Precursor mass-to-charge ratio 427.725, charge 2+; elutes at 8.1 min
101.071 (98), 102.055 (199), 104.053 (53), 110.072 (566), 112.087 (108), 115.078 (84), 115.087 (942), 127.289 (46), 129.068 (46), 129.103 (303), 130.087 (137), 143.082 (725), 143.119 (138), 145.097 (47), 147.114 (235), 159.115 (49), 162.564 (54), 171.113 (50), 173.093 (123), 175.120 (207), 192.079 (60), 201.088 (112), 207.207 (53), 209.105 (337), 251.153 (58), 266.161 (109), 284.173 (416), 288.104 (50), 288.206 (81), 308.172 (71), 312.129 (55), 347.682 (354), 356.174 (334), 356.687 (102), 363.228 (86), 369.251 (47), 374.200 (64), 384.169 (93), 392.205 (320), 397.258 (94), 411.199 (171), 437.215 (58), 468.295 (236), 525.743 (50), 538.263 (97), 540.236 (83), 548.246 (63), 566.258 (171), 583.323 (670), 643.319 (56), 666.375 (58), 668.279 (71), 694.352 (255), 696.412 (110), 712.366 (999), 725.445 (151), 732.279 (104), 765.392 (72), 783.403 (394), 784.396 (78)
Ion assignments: 147.11 y1; 284.17 y2; 397.26 y3; 468.30 y4; 583.32 y5; 712.37 y6; 356.69 y6++; 783.40 y7; 392.21 y7++; 143.08 b2; 129.10 y1-H2O; 130.09 y1-NH3; 266.16 y2-H2O; 694.35 y6-H2O; 347.68 y6-H2O++; 765.39 y7-H2O; 115.09 a2; 173.09 internal AE-CO; 201.09 internal AE; 251.15 internal LH; 437.22 internal DALH; 102.06 E immonium; 110.07 H immonium
Peptide candidates:
  AAEDALHK [0.99]
Modified residues: none
Chemical formula: C36H59N11O13
Bonds covered: 7 of 7
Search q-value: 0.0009
Observed mass: 853.435 Da
Residues the ladder does not order: none

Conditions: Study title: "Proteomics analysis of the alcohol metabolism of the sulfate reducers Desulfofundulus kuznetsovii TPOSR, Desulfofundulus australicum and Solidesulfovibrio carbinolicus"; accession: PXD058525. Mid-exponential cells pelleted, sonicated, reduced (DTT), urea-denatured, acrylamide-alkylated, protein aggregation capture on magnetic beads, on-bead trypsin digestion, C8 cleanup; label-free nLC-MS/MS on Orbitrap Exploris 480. Digestion protease: trypsin. Instrument: Orbitrap Exploris 480, HCD.